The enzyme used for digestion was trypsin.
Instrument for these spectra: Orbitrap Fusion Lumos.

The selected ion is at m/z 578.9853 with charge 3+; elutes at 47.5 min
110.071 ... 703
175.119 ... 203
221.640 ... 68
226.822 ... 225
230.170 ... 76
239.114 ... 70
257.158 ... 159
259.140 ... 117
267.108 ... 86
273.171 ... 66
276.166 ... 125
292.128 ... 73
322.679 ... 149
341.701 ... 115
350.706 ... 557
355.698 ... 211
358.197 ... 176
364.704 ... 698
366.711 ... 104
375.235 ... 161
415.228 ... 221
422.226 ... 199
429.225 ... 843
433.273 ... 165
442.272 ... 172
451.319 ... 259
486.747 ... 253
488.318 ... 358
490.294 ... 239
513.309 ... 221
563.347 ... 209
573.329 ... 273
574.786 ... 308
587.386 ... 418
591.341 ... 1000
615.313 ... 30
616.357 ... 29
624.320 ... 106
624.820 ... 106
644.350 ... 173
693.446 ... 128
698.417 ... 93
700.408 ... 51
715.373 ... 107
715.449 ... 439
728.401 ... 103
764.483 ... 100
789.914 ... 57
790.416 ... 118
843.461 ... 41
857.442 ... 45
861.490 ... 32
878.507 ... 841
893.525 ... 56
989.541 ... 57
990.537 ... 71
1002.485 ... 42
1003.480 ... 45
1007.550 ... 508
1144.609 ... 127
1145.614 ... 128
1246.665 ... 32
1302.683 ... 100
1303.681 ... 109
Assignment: [+304.2071]-QGTHEYQVLVTR
Match confidence: 0.99
Not ruled out: -
Modifications: a TMTpro tag on the N-terminus
Chemical formula: C70[13C]7H124N20[15N]2O23
Monoisotopic mass: 1733.9385 Da
Precursor mass error: -2.6 ppm
Matched intensity: 71%
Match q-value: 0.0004
Precursor neutral mass: 1733.934 Da
Order not shown by the fragments: none
Fragment ions:
* 110.07 = imm H
* 175.12 = y1
* 239.11 = TH internal
* 259.14 = y2-NH3
* 267.11 = HE internal
* 276.17 = y2
* 292.13 = YQ internal
* 355.70 = b4-H2O 2+
* 364.70 = b4 2+
* 375.24 = y3
* 429.23 = b5 2+
* 433.27 = b1
* 488.32 = y4
* 490.29 = b2
* 563.35 = a3
* 573.33 = b3-H2O
* 574.79 = b7 2+
* 587.39 = y5
* 591.34 = b3
* 615.31 = b8-H2O 2+
* 624.32 = b8 2+
* 624.82 = b8 2+ M+1
* 698.42 = y6-NH3
* 700.41 = a4
* 715.45 = y6
* 728.40 = b4
* 857.44 = b5
* 861.49 = y7-NH3
* 878.51 = y7
* 989.54 = y8-H2O
* 990.54 = y8-H2O M+1
* 1002.49 = b6-H2O
* 1003.48 = b6-NH3
* 1007.55 = y8
* 1144.61 = y9
* 1145.61 = y9 M+1
* 1302.68 = y11
* 1303.68 = y11 M+1